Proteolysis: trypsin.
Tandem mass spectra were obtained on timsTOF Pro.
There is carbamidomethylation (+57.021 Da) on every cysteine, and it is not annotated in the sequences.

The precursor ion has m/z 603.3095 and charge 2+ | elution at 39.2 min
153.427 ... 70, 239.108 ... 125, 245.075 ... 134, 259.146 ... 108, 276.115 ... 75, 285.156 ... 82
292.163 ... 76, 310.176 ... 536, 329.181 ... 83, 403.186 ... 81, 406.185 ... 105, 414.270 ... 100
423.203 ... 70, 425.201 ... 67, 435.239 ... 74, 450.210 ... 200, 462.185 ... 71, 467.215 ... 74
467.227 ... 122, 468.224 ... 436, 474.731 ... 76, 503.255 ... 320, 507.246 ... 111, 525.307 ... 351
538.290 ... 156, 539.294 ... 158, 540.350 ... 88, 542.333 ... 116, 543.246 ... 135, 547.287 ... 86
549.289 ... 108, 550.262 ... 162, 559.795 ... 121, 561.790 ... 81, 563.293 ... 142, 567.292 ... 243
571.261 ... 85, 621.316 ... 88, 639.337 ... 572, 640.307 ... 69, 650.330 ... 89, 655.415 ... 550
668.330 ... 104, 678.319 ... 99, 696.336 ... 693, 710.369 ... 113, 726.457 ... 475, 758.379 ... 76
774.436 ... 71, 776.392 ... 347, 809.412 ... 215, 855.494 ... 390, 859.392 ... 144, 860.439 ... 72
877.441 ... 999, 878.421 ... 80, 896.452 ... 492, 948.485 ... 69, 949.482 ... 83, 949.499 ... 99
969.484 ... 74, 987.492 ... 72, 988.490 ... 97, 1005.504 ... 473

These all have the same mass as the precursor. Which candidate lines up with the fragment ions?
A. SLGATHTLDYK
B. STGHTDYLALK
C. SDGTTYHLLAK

Which one? A, SLGATHTLDYK. Matching the b and y ions to the spectrum gives 14 for A, 1 for B and 3 for C.

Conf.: very high
Marked peaks: 877.441 [y7], 639.337 [y5], 310.176 [y2], 896.452 [b9], 1005.504 [y9], 776.392 [y6], 503.255 [y9^2+], 567.292 [b6], 539.294 [a6], 538.290 [y4], 467.227 [int. HTLD], 559.795 [y10^2+], 549.289 [b6-H2O], 668.330 [b7], 988.490 [y9-NH3], 650.330 [b7-H2O], 621.316 [y5-H2O], 329.181 [b4], 949.482 [y8 iso1], 878.421 [b9-H2O], 758.379 [y6-H2O], 987.492 [y9-H2O], 948.485 [y8], 425.201 [y3]